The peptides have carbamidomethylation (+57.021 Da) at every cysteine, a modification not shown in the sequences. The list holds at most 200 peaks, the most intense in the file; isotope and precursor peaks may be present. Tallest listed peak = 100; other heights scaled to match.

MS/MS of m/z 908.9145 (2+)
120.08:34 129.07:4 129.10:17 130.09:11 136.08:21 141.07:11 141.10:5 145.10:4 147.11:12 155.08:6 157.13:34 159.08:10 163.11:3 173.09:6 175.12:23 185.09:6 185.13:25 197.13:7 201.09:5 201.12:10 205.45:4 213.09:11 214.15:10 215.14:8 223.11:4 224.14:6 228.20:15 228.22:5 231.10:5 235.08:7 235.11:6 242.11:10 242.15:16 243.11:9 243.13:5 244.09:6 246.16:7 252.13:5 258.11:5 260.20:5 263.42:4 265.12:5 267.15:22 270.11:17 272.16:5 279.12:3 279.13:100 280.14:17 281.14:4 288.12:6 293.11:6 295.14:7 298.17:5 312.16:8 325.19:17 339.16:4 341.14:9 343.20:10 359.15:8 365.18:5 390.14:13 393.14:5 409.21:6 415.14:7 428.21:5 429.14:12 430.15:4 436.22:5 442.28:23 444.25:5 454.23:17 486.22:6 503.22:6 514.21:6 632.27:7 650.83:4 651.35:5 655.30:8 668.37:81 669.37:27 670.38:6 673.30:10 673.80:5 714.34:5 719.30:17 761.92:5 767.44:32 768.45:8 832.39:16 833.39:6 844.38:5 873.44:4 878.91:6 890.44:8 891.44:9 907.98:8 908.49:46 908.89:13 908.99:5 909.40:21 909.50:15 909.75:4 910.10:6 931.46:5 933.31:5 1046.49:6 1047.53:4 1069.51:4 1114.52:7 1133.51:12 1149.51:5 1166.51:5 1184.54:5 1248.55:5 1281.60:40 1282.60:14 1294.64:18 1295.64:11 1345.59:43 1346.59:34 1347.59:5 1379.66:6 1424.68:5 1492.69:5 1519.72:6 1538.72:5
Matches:
1. AIGTEPDSDVLSEIM[Oxidation]HS [99%]
Modifications: oxidation on M15 | Theoretical neutral mass: 1815.8197 Da | Share of listed intensity explained: 31% | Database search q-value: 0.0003 | Observed mass: 1815.814 Da | Residues the ladder does not order: A1-I2, H16-S17
Annotated peaks:
  1345.59 y12
  1281.60 y12-64
  157.13 a2
  1346.59 y12 13C
  185.13 b2
  719.30 y6
  454.23 b5-18
  270.11 int(GTE-18)
  325.19 b4-18
  242.15 b3
  832.39 y7
  1282.60 y12-64 13C
  390.14 y3
  1133.51 y10
  343.20 b4
  214.15 a3
  673.30 y12^2
  243.11 y2
  655.30 y6-64
  632.27 y5
  415.14 int(PDSD)
  1046.49 y9
  288.12 int(GTE)
  503.22 y4
  224.14 b3-18
  833.39 y7 13C
  514.21 int(PDSDV)
  1184.54 y11-64
  272.16 int(IGT)
  931.46 y8
  1248.55 y11
  1347.59 y12 13C2
  673.80 y12^2 13C
  1069.51 y10-64

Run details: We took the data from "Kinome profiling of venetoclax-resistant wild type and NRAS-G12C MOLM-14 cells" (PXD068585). Species sampled: Homo sapiens. Sample conditions: strain: MOLM-14; material: cells; genotype: NRAS G12C; extract: multiplexed kinase inhibitor bead enrichment. Proteolytic enzyme: trypsin. Note that the data were acquired on Q Exactive HF with HCD fragmentation.